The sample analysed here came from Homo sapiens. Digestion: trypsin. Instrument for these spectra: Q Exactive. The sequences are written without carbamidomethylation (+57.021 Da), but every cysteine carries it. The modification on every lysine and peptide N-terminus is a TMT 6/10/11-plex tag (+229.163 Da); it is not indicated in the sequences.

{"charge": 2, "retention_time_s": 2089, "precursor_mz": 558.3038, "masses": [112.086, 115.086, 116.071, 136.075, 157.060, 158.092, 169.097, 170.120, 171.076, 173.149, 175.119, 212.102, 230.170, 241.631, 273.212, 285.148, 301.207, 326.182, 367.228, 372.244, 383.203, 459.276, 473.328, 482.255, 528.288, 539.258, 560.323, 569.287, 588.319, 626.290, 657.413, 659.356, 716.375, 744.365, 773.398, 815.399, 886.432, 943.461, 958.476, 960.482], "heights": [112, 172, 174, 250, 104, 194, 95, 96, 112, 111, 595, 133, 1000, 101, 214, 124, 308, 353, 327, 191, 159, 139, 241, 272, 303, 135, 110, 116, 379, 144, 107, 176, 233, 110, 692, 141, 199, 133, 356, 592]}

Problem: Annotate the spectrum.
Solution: [(175.119, "y1+ +R"), (528.288, "y6+"), (744.365, "y8+ +SE"), (815.399, "y9+ +A"), (301.207, "b1+ +A"), (372.244, "b2+ +A"), (459.276, "b3+ +S"), (588.319, "b4+ +E"), (659.356, "b5+ +A"), (716.375, "b6+ +G"), (773.398, "b7+ +G"), (158.092, "y1-NH3+"), (326.182, "y3-NH3+"), (383.203, "y4-NH3+"), (273.212, "a1+"), (560.323, "a4+"), (169.097, "int(PA)"), (212.102, "int(GGP)"), (112.086, "immonium R-NH3"), (230.170, "intact tag")]

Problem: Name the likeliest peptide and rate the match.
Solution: AASEAGGPAR
Conf.: near certain
Other contenders: none close